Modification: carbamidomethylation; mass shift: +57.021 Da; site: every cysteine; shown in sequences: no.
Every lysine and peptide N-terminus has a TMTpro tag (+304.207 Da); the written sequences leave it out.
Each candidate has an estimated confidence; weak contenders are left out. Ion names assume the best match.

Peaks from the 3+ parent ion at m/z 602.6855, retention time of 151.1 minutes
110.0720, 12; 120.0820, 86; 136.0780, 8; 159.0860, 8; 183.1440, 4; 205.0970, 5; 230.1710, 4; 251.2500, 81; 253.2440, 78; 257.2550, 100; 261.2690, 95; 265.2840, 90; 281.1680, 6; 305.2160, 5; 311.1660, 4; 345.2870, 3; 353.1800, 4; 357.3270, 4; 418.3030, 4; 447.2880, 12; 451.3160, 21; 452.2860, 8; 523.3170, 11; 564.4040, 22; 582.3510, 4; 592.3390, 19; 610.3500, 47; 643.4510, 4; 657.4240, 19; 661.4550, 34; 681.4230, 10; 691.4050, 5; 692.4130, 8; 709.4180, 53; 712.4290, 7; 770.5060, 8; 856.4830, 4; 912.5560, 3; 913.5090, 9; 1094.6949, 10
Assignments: 451.3160 y1; 564.4040 y2; 661.4550 y3; 452.2860 b1; 523.3170 b2; 610.3500 b3; 709.4180 b4; 856.4830 b5; 913.5090 b6; 592.3390 b3-H2O; 691.4050 b4-H2O; 582.3510 a3; 681.4230 a4; 120.0820 imm. F; 305.2160 tag ion
Proposed peptide: FASVFGTMPLK (almost certain)
Elemental formula: C73[13C]14H138N14[15N]4O20S | Calculated mass: 1805.0407 Da | Precursor error: -3.3 ppm | Intensity explained: 37% | Cleavages seen: 9 of 10 | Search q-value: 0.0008 | Order not fixed by the main ion series: T7-M8

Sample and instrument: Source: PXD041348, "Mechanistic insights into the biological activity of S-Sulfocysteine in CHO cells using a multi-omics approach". The sample was sourced from Cricetulus griseus. The peptides result from digestion with trypsin. Instrument = timsTOF Pro.